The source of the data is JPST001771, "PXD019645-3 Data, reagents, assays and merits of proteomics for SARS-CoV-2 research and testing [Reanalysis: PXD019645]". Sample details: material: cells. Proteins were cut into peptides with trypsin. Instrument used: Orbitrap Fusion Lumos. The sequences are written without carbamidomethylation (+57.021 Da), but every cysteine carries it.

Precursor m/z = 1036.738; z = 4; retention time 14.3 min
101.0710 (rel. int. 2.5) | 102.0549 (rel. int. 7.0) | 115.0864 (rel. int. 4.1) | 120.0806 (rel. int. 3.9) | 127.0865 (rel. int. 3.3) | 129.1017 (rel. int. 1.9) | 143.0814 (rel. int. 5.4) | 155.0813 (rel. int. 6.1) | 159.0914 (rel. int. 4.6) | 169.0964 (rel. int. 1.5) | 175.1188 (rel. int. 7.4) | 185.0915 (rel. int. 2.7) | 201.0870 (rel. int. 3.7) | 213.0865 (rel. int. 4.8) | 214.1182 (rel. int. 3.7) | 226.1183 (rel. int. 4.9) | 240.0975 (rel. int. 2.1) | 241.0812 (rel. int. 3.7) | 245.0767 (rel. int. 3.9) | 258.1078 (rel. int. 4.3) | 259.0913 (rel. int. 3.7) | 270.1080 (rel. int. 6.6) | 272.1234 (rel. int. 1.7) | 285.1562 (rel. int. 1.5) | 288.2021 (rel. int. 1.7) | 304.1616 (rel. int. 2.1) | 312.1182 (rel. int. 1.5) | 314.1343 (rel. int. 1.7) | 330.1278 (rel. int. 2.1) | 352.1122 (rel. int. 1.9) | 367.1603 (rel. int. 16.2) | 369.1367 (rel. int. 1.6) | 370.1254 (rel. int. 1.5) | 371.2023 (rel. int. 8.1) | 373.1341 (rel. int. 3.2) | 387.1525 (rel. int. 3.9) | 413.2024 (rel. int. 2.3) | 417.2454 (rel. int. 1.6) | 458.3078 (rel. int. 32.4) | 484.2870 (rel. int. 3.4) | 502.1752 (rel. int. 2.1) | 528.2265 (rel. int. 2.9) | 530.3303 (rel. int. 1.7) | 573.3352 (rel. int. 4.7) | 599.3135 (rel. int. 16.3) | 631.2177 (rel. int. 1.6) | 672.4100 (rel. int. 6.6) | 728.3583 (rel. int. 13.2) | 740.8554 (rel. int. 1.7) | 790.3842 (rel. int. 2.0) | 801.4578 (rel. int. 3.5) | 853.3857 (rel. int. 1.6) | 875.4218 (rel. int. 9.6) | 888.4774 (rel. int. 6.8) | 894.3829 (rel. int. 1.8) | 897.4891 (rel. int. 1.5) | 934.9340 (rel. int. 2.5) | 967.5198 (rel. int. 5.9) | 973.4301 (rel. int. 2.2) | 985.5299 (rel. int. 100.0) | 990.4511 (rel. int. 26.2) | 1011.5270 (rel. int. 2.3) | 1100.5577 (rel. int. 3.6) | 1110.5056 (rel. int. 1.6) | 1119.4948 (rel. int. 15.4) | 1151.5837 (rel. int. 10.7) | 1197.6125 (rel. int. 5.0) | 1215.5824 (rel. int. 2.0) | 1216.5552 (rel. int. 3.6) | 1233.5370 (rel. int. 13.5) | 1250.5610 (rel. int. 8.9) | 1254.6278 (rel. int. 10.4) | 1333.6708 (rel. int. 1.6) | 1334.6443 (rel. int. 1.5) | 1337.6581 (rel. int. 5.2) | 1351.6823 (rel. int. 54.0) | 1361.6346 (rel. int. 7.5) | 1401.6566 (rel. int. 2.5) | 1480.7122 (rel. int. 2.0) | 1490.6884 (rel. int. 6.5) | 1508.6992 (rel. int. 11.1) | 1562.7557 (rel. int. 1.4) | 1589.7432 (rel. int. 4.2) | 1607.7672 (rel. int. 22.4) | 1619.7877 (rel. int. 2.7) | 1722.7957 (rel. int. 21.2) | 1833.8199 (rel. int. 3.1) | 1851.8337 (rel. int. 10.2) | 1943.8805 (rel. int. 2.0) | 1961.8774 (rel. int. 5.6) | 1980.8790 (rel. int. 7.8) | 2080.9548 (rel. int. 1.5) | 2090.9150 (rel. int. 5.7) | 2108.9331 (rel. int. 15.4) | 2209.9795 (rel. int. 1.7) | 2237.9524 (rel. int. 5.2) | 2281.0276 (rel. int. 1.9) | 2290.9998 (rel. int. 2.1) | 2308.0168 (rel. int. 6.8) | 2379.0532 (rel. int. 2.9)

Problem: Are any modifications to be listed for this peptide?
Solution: No, none to report.

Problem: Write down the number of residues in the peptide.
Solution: It has 38 residues.

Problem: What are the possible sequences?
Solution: RVDIDEFDENKFVDEQEEAAAAAAEPGPDPSEVDGLLR
Assignment confidence: 99%
Lower-ranked matches: -

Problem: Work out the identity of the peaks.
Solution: immonium Q 101.0710 | immonium E 102.0549 | internal AA-28 115.0864 | b2-17(2+) 120.0806 | internal PG-28 127.0865 | internal AA 143.0814 | internal PG 155.0813 | y1 175.1188 | internal PS 185.0915 | internal EA 201.0870 | internal PD 213.0865 | internal AAA 214.1182 | internal EQ-18 240.0975 | internal EE-18 241.0812 | internal DE 245.0767 | internal EQ 258.1078 | internal EE 259.0913 | internal GPD 270.1080 | internal EAA 272.1234 | internal AAAA 285.1562 | y2 288.2021 | internal EEA-18 312.1182 | internal PSE 314.1343 | internal EEA 330.1278 | internal PGPD 367.1603 | internal EQE-18 369.1367 | b3 371.2023 | internal DEQ 373.1341 | internal EQE 387.1525 | internal PSEV 413.2024 | y4 458.3078 | b4 484.2870 | internal DEQE 502.1752 | internal PSEVD 528.2265 | y5 573.3352 | b5 599.3135 | b6 728.3583 | b14-17(2+) 853.3857 | b7 875.4218 | y8 888.4774 | y9-18 967.5198 | b8-17 973.4301 | y9 985.5299 | b8 990.4511 | y10 1100.5577 | b9 1119.4948 | y11 1197.6125 | b10 1233.5370 | y12 1254.6278 | y13-18 1333.6708 | y13 1351.6823 | b11 1361.6346 | y14 1480.7122 | b12-18 1490.6884 | b12 1508.6992 | b13-18 1589.7432 | b13 1607.7672 | b14 1722.7957 | b15-18 1833.8199 | b15 1851.8337 | b16-18 1961.8774 | a17 2080.9548 | b17-18 2090.9150 | b17 2108.9331 | b19-18 2290.9998

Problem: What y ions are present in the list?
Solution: y1, y2, y4, y5, y8, y9, y10, y11, y12, y13 and y14.

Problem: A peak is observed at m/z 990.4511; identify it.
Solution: m/z 990.4511 is identified as b8, representing the first 8 residues (RVDIDEFD), charge 1+.

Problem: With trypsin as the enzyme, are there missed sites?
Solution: Total missed: 2 (after R1 and K11).